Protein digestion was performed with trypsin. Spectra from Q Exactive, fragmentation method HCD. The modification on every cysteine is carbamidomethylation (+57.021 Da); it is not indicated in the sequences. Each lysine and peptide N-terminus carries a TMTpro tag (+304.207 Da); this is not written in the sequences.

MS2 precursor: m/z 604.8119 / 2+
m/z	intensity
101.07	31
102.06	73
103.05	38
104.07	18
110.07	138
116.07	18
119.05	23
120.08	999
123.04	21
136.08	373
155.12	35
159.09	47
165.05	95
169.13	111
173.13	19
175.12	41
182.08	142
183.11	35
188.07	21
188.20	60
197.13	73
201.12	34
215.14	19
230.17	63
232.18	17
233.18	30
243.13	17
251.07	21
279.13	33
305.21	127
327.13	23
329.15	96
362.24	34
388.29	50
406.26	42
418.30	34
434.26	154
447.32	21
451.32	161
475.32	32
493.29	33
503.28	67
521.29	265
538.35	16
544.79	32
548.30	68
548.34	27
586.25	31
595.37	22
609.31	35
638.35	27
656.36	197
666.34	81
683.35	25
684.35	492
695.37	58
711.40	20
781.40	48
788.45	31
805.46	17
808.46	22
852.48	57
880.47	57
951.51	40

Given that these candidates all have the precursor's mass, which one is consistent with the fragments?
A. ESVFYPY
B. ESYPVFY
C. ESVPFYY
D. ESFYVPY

Answer: B, ESYPVFY. The b and y ions that match come to 4 for A, 7 for B, 3 for C and 4 for D.

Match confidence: near certain
Peak assignments: 182.08: y1, 329.15: y2, 434.26: b1, 521.29: b2, 684.35: b3, 781.40: b4, 880.47: b5, 503.28: b2-H2O, 666.34: b3-H2O, 406.26: a1, 493.29: a2, 656.36: a3, 852.48: a5, 169.13: PV-CO internal, 197.13: PV internal, 102.06: immonium E, 120.08: immonium F, 136.08: immonium Y, 305.21: cleaved tag